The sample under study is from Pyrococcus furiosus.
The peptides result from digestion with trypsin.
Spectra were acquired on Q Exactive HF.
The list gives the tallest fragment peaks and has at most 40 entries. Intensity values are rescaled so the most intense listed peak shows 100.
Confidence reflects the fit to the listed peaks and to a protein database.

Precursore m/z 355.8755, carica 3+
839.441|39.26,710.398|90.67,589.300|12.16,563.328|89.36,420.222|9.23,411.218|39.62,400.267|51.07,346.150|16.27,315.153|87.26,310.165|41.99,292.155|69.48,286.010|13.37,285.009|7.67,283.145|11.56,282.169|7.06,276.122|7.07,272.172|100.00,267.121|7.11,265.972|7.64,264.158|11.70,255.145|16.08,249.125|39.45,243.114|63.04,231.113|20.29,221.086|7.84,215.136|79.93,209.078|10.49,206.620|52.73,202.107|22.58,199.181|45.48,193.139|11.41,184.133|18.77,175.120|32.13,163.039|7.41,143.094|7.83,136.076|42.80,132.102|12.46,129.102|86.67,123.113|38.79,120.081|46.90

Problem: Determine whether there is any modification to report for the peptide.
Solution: No, none.

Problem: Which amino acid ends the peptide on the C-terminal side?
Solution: R, arginine.

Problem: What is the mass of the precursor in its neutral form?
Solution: 1064.605 Da [(m/z − 1.00728) × 3].

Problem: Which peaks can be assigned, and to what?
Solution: y1 +R at 175.120, y2 +P at 272.172, y3 +K at 400.267, y4 +Y at 563.328, y4++ at 282.169, y5 +F at 710.398, y6 +E at 839.441, y6++ at 420.222, y2-NH3 at 255.145, y6-H2O++ at 411.218, a2 at 199.181, immonium F at 120.081, immonium Y at 136.076

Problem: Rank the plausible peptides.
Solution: IIEFYKPR
Reliability: very strong, 99%
Other possibilities: none close

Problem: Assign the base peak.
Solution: The ion y2 gives the peak at m/z 272.172; it corresponds to the last 2 residues (PR), charge 1+.